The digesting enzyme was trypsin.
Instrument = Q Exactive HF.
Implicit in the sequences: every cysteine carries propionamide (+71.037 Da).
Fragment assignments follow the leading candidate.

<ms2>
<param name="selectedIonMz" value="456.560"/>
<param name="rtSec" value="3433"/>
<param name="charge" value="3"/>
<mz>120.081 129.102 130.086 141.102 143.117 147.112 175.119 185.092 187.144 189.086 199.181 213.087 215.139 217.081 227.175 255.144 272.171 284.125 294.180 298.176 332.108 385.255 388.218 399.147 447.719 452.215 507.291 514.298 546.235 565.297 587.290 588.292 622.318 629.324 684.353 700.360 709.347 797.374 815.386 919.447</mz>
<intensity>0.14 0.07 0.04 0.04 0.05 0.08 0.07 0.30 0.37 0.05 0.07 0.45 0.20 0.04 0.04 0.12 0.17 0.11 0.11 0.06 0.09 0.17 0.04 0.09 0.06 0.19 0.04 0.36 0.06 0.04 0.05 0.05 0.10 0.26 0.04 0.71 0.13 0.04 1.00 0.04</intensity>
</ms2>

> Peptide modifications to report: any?
Negative.

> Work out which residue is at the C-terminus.
K = lysine.

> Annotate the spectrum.
120.081 immonium F, 129.102 y1-H2O, 130.086 y1-NH3, 147.112 y1, 187.144 a2, 215.139 b2, 294.180 y2, 332.108 internal SED, 507.291 y4, 546.235 b5, 622.318 y5, 709.347 y6, 919.447 y8-H2O

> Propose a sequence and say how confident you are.
LTSEDLSDNVFK
Reliability: 0.99
Alternatives: n/a

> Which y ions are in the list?
y1, y2, y4, y5 and y6.

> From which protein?
Dimethylglycine dehydrogenase (DMGDH, F1MDJ6), residues 644 to 655.

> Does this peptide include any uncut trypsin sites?
The peptide contains none.

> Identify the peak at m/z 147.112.
m/z 147.112 is identified as y1, representing the last residue (K), charge 1+.